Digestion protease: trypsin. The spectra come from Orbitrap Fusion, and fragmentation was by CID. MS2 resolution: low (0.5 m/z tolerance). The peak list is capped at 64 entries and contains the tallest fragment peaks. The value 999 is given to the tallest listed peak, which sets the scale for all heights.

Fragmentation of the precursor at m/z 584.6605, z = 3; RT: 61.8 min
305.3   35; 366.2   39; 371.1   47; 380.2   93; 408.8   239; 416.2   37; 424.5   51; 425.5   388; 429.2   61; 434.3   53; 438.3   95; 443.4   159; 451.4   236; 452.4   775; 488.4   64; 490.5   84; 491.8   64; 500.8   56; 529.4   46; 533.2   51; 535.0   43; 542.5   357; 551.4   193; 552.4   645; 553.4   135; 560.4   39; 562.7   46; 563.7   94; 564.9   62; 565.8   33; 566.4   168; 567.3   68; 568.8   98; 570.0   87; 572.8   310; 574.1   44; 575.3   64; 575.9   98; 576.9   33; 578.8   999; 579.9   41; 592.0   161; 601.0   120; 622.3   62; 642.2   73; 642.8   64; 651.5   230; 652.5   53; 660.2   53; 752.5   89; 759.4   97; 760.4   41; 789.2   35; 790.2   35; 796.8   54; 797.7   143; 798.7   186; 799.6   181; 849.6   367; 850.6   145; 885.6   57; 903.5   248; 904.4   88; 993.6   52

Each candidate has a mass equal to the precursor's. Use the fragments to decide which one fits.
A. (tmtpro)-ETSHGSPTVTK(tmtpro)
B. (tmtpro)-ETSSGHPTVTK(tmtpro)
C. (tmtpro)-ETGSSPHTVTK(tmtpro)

(tmtpro)-ETSHGSPTVTK(tmtpro), option A. b and y ion matches: 20 for A, 16 for B and 11 for C.

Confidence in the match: 0.99
Annotated peaks: 380.2 b4^2, 408.8 b5^2, 425.5 y5^2, 443.4 b6-H2O^2, 451.4 y1, 452.4 b6^2, 500.8 b7^2, 542.5 b8-H2O^2, 551.4 b8^2, 552.4 y2, 553.4 y2+i, 578.8 precursor-H2O^3, 592.0 b9-H2O^2, 601.0 b9^2, 622.3 b3, 651.5 y3, 652.5 y3+i, 752.5 y4, 759.4 b4, 760.4 b4+i, 849.6 y5, 850.6 y5+i, 903.5 b6, 904.4 b6+i, 993.6 y7